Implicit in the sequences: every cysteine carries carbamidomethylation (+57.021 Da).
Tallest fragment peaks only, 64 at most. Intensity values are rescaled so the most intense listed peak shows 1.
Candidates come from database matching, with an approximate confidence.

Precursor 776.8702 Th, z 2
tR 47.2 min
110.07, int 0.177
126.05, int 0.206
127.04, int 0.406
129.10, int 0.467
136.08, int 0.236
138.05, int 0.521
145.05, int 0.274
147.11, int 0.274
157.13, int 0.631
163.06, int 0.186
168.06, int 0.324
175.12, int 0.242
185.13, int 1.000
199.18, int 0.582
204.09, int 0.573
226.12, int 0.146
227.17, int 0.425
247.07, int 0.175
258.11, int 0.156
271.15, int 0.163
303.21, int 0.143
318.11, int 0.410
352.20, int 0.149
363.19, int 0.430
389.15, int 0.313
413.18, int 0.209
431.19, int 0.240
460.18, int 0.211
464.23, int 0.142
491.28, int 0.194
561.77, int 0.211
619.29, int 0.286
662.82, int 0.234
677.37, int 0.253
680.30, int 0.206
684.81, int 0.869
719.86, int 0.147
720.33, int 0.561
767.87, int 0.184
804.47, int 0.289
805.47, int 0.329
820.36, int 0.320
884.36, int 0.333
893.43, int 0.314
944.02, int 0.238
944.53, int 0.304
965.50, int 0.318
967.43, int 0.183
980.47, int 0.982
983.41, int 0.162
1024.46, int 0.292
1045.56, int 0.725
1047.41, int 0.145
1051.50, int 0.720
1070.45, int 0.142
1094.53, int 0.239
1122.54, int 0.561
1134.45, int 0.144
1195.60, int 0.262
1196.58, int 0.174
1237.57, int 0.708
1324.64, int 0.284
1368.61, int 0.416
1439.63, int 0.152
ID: IAMDAASSEWKSEK, 99%
Modifications: none
Theoretical neutral mass: 1551.7239 Da
Precursor error: +1.2 ppm
Explained intensity: 50%
Bond coverage: 11 of 13
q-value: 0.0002
Stretches of unproven order: S8-E9, S12-E13
Annotation: y1-H2O+ = 129.10; y1+ = 147.11; a2+ = 157.13; b2+ = 185.13; int. MD = 247.07; int. DAA = 258.11; int. AMD = 318.11; y3+ = 363.19; int. AMDA = 389.15; b4-H2O+ = 413.18; b4+ = 431.19; y4+ = 491.28; y10++ = 561.77; y11++ = 619.29; y5+ = 677.37; y12++ = 684.81; y13++ = 720.33; parent-H2O++ = 767.87; y7+ = 893.43; y8+ = 980.47; y9+ = 1051.50; y10+ = 1122.54; y11+ = 1237.57; y12+ = 1368.61; y13+ = 1439.63
Likely co-fragmented peptide: TLHPDNM(+15.99)AAGPASYGM(+15.99)TDTMGR/3 at m/z 776.00, with y1+ = 175.12; b3+ = 352.20; y4+ = 464.23; y8+ = 884.36; b9+ = 967.43; b10+ = 1024.46

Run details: Digestion of the proteins employed trypsin.